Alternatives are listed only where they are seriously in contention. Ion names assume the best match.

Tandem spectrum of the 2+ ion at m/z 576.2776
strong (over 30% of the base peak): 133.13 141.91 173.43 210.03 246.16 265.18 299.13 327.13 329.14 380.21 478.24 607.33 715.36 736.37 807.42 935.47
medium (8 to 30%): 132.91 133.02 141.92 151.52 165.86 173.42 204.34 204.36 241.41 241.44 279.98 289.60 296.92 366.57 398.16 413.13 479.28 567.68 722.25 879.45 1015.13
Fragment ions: 265.18 = y2 +NK[Label:2H(4)], 380.21 = y3 +D, 479.28 = y4 +V, 607.33 = y5 +Q, 736.37 = y6 +E, 807.42 = y7 +A, 935.47 = y9 +GA, 133.13 = y1-H2O, 327.13 = b4-H2O, 398.16 = b5-H2O, 329.14 = AEQ internal
Best hit: ESGAAEQVDNK[Label:2H(4)] (confident)
Calculated monoisotopic mass: 1150.5404 Da
Intensity explained: 40%
Source protein: Rabankyrin-5 (ANKFY1, Q9P2R3)

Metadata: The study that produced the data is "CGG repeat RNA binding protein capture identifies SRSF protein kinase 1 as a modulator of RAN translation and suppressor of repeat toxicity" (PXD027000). organism=Homo sapiens. The protease here was trypsin. Which instrument and fragmentation? Orbitrap Fusion and HCD.